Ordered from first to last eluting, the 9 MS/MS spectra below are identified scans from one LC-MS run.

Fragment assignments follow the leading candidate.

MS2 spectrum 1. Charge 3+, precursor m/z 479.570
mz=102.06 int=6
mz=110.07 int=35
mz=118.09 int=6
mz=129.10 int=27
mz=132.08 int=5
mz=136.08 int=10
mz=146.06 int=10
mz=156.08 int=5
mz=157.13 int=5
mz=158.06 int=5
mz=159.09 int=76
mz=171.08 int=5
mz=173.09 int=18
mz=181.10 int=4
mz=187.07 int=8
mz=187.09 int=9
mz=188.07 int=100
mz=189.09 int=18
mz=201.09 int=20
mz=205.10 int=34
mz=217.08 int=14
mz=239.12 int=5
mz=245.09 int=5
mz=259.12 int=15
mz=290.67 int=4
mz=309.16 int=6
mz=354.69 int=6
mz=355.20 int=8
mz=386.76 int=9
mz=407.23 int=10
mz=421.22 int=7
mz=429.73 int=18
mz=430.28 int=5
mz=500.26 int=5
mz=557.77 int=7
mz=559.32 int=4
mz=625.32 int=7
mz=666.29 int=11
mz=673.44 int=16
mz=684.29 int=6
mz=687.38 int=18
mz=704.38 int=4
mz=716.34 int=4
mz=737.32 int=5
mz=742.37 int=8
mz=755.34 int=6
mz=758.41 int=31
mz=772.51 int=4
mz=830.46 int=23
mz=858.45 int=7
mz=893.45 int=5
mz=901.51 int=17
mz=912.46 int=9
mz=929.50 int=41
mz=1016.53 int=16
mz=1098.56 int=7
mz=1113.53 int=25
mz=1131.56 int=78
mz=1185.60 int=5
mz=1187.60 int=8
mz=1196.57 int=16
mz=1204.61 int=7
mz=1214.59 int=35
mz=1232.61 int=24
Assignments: 205.10 (y1 +W), 858.45 (b7), 429.73 (b7^2), 929.50 (b8 +A), 1016.53 (b9 +S), 1131.56 (b10 +D), 1232.61 (b11 +T), 187.09 (y1-18), 704.38 (b6-17), 421.22 (b7-17^2), 912.46 (b8-17), 500.26 (b9-17^2), 557.77 (b10-17^2), 1214.59 (b11-18), 830.46 (a7), 901.51 (a8), 1204.61 (a11), 189.09 (int. DT-28), 217.08 (int. DT), 110.07 (Imm-H), 159.09 (Imm-W)
Candidate sequences:
#1 KTRTFSHASDTW [good]
Elemental formula: C63H93N19O20 | Bonds covered: 5 of 11 | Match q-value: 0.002 | Protein: Activated CDC42 kinase 1 (TNK2, Q07912)

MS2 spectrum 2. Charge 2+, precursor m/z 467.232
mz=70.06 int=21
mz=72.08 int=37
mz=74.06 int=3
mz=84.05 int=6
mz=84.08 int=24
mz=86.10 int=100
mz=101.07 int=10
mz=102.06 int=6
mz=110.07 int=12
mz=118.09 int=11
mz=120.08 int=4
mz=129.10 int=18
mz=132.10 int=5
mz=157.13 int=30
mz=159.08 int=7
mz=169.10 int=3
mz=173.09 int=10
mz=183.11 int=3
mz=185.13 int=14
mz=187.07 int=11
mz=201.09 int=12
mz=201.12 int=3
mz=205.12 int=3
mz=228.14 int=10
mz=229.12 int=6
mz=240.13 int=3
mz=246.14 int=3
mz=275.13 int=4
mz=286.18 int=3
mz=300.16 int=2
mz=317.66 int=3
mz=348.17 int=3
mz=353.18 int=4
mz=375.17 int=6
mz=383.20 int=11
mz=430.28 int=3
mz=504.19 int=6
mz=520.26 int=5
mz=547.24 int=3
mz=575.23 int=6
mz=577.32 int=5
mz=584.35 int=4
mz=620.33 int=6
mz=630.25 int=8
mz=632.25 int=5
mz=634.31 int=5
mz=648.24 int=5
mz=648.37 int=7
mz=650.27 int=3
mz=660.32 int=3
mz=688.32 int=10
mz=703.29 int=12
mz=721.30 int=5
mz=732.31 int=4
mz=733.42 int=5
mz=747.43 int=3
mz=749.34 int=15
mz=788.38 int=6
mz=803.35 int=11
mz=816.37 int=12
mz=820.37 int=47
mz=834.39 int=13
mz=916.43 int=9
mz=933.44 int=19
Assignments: 118.09 (y1 +V), 246.14 (y2 +Q), 383.20 (y3 +H), 520.26 (y4 +H), 634.31 (y5 +N), 317.66 (y5^2), 749.34 (y6 +D), 375.17 (y6^2), 820.37 (y7 +A), 185.13 (b2 +LA), 300.16 (b3 +D), 688.32 (b6 +NHH), 816.37 (b7 +Q), 228.14 (y2-18), 229.12 (y2-17), 732.31 (y6-17), 803.35 (y7-17), 157.13 (a2), 660.32 (a6), 788.38 (a7), 159.08 (int. AD-28), 187.07 (int. AD), 275.13 (int. HH), 504.19 (int. DNHH), 72.08 (Imm-V), 84.05 (Imm-Q-17), 86.10 (Imm-L/I), 101.07 (Imm-Q), 110.07 (Imm-H)
Candidate sequences:
#1 LADNHHQV [firm]
Elemental formula: C39H60N14O13 | Bonds covered: 7 of 7 | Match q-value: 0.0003 | Protein: Serine-protein kinase ATM (ATM, Q13315)

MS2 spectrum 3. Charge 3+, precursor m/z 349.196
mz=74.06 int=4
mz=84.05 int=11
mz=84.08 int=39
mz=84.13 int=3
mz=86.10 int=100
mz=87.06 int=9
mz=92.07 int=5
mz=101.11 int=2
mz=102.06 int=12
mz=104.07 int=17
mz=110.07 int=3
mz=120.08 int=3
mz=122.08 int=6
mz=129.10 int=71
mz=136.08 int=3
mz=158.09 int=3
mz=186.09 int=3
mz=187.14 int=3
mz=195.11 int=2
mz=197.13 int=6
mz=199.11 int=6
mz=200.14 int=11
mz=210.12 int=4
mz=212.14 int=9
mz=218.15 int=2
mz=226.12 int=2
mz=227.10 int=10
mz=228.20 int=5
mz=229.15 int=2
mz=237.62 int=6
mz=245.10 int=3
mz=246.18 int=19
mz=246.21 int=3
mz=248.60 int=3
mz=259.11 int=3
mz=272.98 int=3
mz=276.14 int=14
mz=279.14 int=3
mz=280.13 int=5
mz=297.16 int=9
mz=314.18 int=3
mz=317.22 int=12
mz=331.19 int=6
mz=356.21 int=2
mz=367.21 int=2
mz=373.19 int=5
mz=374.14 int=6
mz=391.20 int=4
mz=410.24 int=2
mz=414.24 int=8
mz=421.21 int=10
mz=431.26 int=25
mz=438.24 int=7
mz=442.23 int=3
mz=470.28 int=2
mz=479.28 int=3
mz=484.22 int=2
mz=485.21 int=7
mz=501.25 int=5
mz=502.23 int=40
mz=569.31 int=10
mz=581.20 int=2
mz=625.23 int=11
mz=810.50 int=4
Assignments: 246.18 (y2 +KV), 317.22 (y3 +A), 431.26 (y4 +N), 276.14 (b2 +KM[+15.9949]), 373.19 (b3 +P), 502.23 (b4 +E), 229.15 (y2-17), 414.24 (y4-17), 212.14 (b2-64), 259.11 (b2-17), 438.24 (b4-64), 484.22 (b4-18), 485.21 (b4-17), 101.11 (a1), 314.18 (int. NAK), 374.14 (int. M[+15.9949]PE), 84.05 (Imm-E-18), 84.08 (Imm-K-17), 86.10 (Imm-L/I), 87.06 (Imm-N), 102.06 (Imm-E)
Candidate sequences:
#1 KM[+15.9949]PEINAKV [firm]
Elemental formula: C45H80N12O14S | Bonds covered: 6 of 8 | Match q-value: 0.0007 | Protein: Homocysteine-responsive endoplasmic reticulum-resident ubiquitin-like domain member 1 protein (HERPUD1, Q15011)

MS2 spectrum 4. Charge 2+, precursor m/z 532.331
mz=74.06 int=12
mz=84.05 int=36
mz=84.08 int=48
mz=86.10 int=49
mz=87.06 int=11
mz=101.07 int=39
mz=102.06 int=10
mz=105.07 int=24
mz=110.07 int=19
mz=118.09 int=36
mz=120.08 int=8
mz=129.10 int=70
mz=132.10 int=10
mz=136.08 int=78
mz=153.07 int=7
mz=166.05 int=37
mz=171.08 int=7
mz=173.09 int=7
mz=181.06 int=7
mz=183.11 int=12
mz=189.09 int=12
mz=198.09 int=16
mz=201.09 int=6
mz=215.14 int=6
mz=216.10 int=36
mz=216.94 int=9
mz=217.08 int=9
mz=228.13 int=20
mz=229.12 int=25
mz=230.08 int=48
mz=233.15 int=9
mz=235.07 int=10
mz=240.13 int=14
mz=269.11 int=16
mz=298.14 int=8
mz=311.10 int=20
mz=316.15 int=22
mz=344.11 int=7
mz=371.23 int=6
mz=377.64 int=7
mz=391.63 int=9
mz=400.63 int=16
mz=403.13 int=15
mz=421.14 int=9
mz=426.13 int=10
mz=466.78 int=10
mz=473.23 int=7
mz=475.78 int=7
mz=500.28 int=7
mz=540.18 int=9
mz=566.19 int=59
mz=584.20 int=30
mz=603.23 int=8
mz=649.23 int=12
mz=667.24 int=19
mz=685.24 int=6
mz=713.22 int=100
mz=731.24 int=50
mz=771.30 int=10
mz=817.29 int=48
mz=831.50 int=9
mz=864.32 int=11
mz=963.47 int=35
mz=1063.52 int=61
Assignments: 132.10 (y1 +I), 233.15 (y2 +T), 371.23 (b3 +KEL), 831.50 (b7), 466.78 (b8^2 +T), 215.14 (y2-18), 240.13 (b2-18), 74.06 (Imm-T), 84.05 (Imm-E-18), 84.08 (Imm-K-17), 86.10 (Imm-L/I), 102.06 (Imm-E), 120.08 (Imm-F)
Candidate sequences:
#1 KELKGFKTI [good]
Elemental formula: C50H86N12O13 | Bonds covered: 3 of 8 | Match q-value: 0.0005 | Protein: Cell division control protein 6 homolog (CDC6, Q99741)

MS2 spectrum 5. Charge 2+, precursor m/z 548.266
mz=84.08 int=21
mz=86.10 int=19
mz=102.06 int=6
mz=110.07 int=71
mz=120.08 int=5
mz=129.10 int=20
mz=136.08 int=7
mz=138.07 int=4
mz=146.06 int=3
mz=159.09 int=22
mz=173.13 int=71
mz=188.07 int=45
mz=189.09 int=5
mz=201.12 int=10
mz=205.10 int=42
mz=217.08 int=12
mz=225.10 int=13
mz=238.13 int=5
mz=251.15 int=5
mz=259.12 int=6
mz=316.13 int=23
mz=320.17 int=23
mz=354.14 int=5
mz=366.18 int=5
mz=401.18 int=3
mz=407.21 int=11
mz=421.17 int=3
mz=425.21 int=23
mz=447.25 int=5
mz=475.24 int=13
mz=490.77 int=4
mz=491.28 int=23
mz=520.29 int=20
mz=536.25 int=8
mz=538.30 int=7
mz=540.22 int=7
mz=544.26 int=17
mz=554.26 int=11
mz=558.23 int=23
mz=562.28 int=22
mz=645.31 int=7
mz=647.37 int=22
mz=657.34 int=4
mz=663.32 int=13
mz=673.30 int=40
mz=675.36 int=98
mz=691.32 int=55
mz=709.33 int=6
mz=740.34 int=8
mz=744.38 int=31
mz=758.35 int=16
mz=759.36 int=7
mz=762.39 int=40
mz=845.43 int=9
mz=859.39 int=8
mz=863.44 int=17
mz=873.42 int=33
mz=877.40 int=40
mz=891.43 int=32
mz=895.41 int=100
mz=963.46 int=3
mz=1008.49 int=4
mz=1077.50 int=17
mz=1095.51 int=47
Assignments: 205.10 (y1 +W), 421.17 (y3 +SE), 558.23 (y4 +H), 758.35 (y6 +SI), 895.41 (y7 +H), 1008.49 (y8 +L), 201.12 (b2 +SL), 425.21 (b4 +HS), 538.30 (b5 +I), 675.36 (b6 +H), 762.39 (b7 +S), 891.43 (b8 +E), 316.13 (y2-18), 540.22 (y4-18), 740.34 (y6-18), 877.40 (y7-18), 320.17 (b3-18), 407.21 (b4-18), 520.29 (b5-18), 657.34 (b6-18), 744.38 (b7-18), 873.42 (b8-18), 173.13 (a2), 863.44 (a8), 217.08 (int. SE), 225.10 (int. HS), 251.15 (int. LH), 354.14 (int. HSE), 475.24 (int. HSIH), 86.10 (Imm-L/I), 102.06 (Imm-E), 110.07 (Imm-H), 159.09 (Imm-W)
Candidate sequences:
#1 SLHSIHSEW [firm]
Elemental formula: C49H70N14O15 | Bonds covered: 8 of 8 | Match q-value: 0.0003 | Protein: Protein ITPRID2 (ITPRID2, P28290)

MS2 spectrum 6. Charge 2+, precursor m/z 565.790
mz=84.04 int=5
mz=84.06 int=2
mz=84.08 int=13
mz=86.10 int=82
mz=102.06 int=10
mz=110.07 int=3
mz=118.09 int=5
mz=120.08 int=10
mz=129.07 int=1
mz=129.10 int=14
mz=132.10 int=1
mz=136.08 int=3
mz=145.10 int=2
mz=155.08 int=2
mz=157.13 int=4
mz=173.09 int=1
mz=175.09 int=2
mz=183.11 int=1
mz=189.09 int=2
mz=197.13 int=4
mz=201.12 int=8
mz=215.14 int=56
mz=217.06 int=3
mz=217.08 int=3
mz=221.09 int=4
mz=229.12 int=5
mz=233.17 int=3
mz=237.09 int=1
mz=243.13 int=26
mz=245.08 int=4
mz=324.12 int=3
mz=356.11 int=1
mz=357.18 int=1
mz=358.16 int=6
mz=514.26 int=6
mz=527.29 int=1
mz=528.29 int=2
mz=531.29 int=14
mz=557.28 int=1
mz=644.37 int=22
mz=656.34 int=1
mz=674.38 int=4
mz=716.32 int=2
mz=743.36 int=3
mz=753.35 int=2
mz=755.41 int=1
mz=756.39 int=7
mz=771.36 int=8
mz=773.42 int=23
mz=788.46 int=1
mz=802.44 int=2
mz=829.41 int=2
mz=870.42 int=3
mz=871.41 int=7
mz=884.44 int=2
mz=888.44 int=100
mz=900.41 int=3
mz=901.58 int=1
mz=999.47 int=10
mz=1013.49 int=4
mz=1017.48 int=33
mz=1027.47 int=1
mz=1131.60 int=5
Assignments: 118.09 (y1 +V), 531.29 (y4 +RQE), 644.37 (y5 +L), 773.42 (y6 +E), 888.44 (y7 +D), 1017.48 (y8 +E), 243.13 (b2 +LE), 358.16 (b3 +D), 756.39 (b6 +ELR), 884.44 (b7 +Q), 1013.49 (b8 +E), 229.12 (y2-18), 357.18 (y3-18), 514.26 (y4-17), 755.41 (y6-18), 870.42 (y7-18), 871.41 (y7-17), 999.47 (y8-18), 215.14 (a2), 557.28 (precursor-17^2), 217.08 (int. ED-28), 245.08 (int. ED), 527.29 (int. ELRQ), 84.04 (Imm-E-18), 86.10 (Imm-L/I), 102.06 (Imm-E)
Candidate sequences:
#1 LEDELRQEV [firm]
Elemental formula: C47H79N13O19 | Bonds covered: 8 of 8 | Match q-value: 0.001 | Protein: Kinesin-like protein KIF14 (KIF14, Q15058)

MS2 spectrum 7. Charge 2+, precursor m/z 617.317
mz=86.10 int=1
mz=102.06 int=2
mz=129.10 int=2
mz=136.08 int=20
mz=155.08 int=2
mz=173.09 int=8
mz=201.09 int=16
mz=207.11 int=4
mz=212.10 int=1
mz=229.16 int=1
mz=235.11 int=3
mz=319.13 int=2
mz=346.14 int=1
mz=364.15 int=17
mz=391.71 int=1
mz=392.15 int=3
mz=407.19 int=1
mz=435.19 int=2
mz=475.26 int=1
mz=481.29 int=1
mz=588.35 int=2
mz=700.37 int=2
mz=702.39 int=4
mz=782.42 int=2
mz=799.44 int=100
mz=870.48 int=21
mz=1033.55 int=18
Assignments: 475.26 (y5), 588.35 (y6 +L), 702.39 (y7 +N), 799.44 (y8 +P), 870.48 (y9 +A), 1033.55 (y10 +Y), 201.09 (b2 +AE), 364.15 (b3 +Y), 435.19 (b4 +A), 782.42 (y8-17), 391.71 (y8-17^2), 346.14 (b3-18), 173.09 (a2), 407.19 (a4), 207.11 (int. YA-28), 212.10 (int. PN), 235.11 (int. YA), 481.29 (int. PNLR), 86.10 (Imm-L/I), 102.06 (Imm-E), 136.08 (Imm-Y)
Candidate sequences:
#1 AEYAPNLRGSGV [firm]
Elemental formula: C53H84N16O18 | Bonds covered: 6 of 11 | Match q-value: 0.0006

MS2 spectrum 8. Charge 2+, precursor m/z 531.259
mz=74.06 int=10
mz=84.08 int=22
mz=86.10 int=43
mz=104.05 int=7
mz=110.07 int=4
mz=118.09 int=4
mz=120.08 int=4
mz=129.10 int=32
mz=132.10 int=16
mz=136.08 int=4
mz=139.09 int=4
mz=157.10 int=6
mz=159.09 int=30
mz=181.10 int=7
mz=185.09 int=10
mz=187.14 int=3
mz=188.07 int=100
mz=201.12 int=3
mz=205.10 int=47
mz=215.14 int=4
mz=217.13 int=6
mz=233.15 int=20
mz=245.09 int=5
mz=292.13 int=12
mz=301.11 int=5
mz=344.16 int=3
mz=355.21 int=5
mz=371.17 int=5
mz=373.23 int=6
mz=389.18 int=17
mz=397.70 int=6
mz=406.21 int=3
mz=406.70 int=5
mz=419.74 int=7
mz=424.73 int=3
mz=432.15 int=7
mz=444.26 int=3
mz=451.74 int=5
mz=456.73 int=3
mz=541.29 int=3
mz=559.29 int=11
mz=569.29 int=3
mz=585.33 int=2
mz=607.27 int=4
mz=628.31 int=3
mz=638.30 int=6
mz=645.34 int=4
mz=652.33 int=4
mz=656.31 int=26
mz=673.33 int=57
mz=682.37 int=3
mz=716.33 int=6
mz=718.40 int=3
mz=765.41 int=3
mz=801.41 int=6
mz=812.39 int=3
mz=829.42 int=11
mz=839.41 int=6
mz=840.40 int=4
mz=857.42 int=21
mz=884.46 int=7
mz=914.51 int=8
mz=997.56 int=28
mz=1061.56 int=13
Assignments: 205.10 (y1 +W), 292.13 (y2 +S), 389.18 (y3 +P), 373.23 (b3 +KIM), 444.26 (b4 +A), 559.29 (b5 +D), 673.33 (b6 +N), 857.42 (b8 +PS), 371.17 (y3-18), 355.21 (b3-18), 541.29 (b5-18), 656.31 (b6-17), 839.41 (b8-18), 840.40 (b8-17), 645.34 (a6), 157.10 (int. PS-28), 185.09 (int. PS), 301.11 (int. ADN), 432.15 (int. MADN), 84.08 (Imm-K-17), 86.10 (Imm-L/I), 104.05 (Imm-M), 159.09 (Imm-W)
Candidate sequences:
#1 KIMADNPSW [firm]
Elemental formula: C47H72N12O14S | Bonds covered: 6 of 8 | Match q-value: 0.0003 | Protein: Pre-mRNA-processing-splicing factor 8 (PRPF8, Q6P2Q9)

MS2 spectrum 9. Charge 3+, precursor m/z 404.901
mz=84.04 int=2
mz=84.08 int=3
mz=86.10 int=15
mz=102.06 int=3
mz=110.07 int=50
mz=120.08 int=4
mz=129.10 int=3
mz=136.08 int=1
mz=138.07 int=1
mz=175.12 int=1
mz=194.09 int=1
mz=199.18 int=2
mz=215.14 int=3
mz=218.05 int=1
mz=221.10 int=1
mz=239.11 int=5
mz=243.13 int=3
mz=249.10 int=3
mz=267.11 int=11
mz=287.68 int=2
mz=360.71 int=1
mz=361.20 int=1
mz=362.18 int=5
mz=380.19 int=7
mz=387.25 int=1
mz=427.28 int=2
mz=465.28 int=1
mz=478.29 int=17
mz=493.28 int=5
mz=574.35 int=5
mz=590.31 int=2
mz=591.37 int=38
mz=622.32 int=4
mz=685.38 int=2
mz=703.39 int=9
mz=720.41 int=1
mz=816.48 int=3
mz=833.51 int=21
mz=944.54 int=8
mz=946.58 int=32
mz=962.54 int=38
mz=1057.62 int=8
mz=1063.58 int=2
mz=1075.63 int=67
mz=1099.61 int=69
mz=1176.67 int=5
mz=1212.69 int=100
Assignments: 591.37 (y4), 720.41 (y5 +E), 360.71 (y5^2), 833.51 (y6 +I), 946.58 (y7 +L), 1075.63 (y8 +E), 267.11 (b2 +HE), 380.19 (b3 +L), 493.28 (b4 +I), 622.32 (b5 +E), 427.28 (y3-17), 574.35 (y4-17), 287.68 (y4-17^2), 703.39 (y5-17), 816.48 (y6-17), 465.28 (y7-17^2), 1057.62 (y8-18), 249.10 (b2-18), 362.18 (b3-18), 1063.58 (b8-18), 239.11 (a2), 1212.69 (precursor), 215.14 (int. EL-28), 243.13 (int. EL), 84.04 (Imm-E-18), 86.10 (Imm-L/I), 102.06 (Imm-E), 110.07 (Imm-H), 120.08 (Imm-F)
Candidate sequences:
#1 HELIEFRRI [firm]
Elemental formula: C55H89N17O14 | Bonds covered: 5 of 8 | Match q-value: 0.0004 | Protein: Clathrin heavy chain 1 (CLTC, Q00610)

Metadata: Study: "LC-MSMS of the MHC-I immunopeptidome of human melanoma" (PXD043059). Sample: Homo sapiens. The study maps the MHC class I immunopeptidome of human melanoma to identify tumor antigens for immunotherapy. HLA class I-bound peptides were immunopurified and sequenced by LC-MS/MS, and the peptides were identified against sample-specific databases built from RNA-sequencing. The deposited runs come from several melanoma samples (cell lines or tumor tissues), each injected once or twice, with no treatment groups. Experimental condition: extract: MHC class I immunoprecipitated peptides. Keep in mind that nobody digested this sample with a protease before measuring it. The experiment used orbitrap as its mass spectrometer.